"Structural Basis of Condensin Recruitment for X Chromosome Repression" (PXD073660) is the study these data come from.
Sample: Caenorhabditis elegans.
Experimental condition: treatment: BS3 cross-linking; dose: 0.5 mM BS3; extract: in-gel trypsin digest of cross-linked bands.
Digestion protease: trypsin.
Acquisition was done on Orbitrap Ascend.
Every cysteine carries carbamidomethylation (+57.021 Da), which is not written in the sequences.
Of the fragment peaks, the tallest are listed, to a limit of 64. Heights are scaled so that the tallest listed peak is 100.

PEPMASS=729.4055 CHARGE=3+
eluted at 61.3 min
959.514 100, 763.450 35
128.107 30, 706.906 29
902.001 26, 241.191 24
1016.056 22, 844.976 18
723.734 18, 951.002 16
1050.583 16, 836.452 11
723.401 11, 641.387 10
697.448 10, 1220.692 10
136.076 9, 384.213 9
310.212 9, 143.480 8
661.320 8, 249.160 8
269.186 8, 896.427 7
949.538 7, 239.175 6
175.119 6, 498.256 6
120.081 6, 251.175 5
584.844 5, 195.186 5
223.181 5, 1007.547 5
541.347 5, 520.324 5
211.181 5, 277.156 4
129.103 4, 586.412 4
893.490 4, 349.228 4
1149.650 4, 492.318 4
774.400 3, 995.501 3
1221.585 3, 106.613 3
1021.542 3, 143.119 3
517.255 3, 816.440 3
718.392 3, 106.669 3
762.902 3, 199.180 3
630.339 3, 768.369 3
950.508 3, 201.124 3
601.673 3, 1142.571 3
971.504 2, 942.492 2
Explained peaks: 128.107: a1, 136.076: immonium Y, 175.119: y1, 241.191: a2, 249.160: int. YL-CO, 251.175: b2-H2O, 269.186: b2, 277.156: int. YL, 310.212: int. PVI, 349.228: y6++, 384.213: b3, 498.256: b4, 520.324: y9++, 541.347: y5, 584.844: y10++, 601.673: y15+++, 641.387: y11++, 661.320: b5, 697.448: y6, 706.906: y12++, 723.401: prec-H2O+++, 723.734: prec-NH3+++, 763.450: y13++, 774.400: b6, 844.976: y14++, 893.490: y15-NH3++, 902.001: y15++, 950.508: y16-H2O++, 951.002: y16-NH3++, 959.514: y16++, 1007.547: y17-NH3++, 1016.056: y17++
Assignment: (+42.01)-ILDNYLMLEVKDRPVIGR (probable, 85%); or other (outside chance, 15%)
Modified residues: acetylation on the N-terminus; Formula: C98H164N26O28S; Intensity explained: 75%; Bonds covered: 12 of 17; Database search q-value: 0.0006; Source protein: Condensin complex subunit dpy-26 (dpy-26, G5EGE9); Residues the ladder does not order: V10-D12, P14-G17